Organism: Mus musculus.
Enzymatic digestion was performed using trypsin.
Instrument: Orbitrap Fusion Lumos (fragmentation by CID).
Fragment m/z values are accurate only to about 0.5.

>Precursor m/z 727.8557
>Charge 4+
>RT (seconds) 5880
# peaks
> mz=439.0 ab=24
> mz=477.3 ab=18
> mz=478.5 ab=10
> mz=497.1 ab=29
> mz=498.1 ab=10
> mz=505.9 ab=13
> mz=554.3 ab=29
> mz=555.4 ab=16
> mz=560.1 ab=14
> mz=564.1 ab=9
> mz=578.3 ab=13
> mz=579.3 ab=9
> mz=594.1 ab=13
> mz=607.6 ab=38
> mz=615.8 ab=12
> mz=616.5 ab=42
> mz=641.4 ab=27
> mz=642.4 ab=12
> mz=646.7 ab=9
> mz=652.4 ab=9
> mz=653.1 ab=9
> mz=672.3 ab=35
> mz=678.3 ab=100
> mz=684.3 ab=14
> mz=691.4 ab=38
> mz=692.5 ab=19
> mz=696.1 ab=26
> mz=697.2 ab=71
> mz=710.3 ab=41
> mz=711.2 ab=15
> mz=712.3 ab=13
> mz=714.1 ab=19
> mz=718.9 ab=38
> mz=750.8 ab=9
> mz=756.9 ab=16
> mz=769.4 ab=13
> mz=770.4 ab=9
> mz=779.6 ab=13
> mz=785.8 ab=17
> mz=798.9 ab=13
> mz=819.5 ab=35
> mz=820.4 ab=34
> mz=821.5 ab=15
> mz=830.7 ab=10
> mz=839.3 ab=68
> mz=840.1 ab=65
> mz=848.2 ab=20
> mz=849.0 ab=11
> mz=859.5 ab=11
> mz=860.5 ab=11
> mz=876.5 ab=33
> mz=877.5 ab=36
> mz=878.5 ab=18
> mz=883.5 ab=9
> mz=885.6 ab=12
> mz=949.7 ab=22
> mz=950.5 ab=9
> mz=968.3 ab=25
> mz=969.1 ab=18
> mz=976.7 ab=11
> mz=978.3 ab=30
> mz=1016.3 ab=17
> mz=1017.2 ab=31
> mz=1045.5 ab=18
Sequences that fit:
1. [TMT6plex]-GFSGLQGPP[Oxidation]GSP[Oxidation]GSPGEQGPSGASGPAGPR (0.25)
2. [TMT6plex]-GFSGLQGPP[Oxidation]GSPGSP[Oxidation]GEQGPSGASGPAGPR (0.10)
3. [TMT6plex]-GFSGLQGPPGSP[Oxidation]GSP[Oxidation]GEQGPSGASGPAGPR (0.05)
Positional isomers that this scan does not fully resolve.
Assigned peaks (best match):
554.3  y_6+
641.4  y_7+
769.4  y_9+
505.9  y_12++
883.5  y_20++
1017.2  y_23++
1045.5  y_24++
578.3  b_4+
691.4  b_5+
819.5  b_6+
876.5  b_7+
859.5  b_7-NH3+
642.4  y_7+ isotope
692.5  b_5+ isotope